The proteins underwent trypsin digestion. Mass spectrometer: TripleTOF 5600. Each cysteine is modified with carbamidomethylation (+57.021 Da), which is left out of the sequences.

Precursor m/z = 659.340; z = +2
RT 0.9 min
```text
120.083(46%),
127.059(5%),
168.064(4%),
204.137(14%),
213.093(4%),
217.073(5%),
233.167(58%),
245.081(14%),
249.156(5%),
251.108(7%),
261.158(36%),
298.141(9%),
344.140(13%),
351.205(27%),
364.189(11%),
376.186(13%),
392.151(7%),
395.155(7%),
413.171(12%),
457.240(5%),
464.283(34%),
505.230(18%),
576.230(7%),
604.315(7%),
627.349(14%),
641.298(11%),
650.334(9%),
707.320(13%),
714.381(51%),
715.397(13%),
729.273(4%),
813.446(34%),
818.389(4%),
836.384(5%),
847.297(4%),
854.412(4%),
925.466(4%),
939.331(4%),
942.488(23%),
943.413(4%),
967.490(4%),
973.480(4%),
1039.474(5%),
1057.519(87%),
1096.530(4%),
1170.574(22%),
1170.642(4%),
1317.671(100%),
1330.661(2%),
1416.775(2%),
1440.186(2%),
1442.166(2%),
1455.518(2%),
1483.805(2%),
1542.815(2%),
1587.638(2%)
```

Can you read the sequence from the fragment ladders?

With m/z 659.340 and charge 2+, the precursor has a neutral mass of 1316.665 Da.

Reading from the C-terminal end, the y series starts at water plus a proton (19.018):
y2 204.137: +185.119 = a gap (could be G + K, in either order)
y3 351.205: +147.068 = F
y4 464.283: +113.078 = L/I
y5 627.349: +163.066 = Y
y6 714.381: +87.032 = S
y7 813.446: +99.065 = V
y8 942.488: +129.042 = E
y9 1057.519: +115.031 = D
From the end of the y ladder to the whole peptide (MH+): 260.15 = a gap (could be F + L/I, in either order)

Beginning at a proton (1.007), read the b ions from the N-terminus:
b2 261.158: +260.151 = a gap (could be F + L/I, in either order)
b3 376.186: +115.028 = D
b4 505.230: +129.044 = E
b(n) 967.490: +462.260 = an unassigned stretch
Taking water and the last b ion from MH+ leaves 332.17 = an unassigned stretch

Result: <260.151>DEVSYLF<185.119>, incomplete where a mass is shown. Read L as L or I.

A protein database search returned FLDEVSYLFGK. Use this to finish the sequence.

- FL: calculated 260.152, observed 260.151
- GK: calculated 185.116, observed 185.119
The whole peptide comes to 1316.665 Da, against 1316.665 measured.

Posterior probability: 99%
Labelled peaks:
- 1317.671: precursor
- 1057.519: y9
- 233.167: a2
- 714.381: y6
- 120.083: immonium F
- 261.158: b2
- 464.283: y4
- 813.446: y7
- 351.205: y3
- 942.488: y8
- 505.230: b4
- 204.137: y2
- 627.349: y5
- 376.186: b3
- 364.189: internal SYL
- 650.334: precursor-H2O++
- 836.384: b7-H2O
- 925.466: y8-NH3
- 967.490: b8
- 1096.530: b9-H2O